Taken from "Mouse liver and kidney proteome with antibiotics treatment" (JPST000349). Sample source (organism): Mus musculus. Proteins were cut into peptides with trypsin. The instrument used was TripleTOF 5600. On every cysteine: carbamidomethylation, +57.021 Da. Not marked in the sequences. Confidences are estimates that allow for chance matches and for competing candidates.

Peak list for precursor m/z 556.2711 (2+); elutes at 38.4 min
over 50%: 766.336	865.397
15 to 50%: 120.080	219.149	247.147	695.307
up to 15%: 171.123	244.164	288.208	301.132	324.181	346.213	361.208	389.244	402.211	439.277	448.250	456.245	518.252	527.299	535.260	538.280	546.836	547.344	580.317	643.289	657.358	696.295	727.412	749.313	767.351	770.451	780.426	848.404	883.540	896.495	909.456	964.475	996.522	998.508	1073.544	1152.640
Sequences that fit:
#1 FVVACSSWR | 0.99
PTMs: only the fixed ones
Formula: C50H74N14O13S
Theoretical neutral mass: 1110.5280 Da
Cleavages seen: 4 of 8
Protein: Peroxisomal carnitine O-octanoyltransferase (Crot, Q9DC50)
Species: Mus musculus
Precursor neutral mass: 1110.528 Da
Peaks accounted for: y7 = 865.397; y6 = 766.336; b2 = 247.147; a2 = 219.149; Imm-F = 120.080; y4 = 535.260; b3 = 346.213; y6-NH3 = 749.313; y8 = 964.475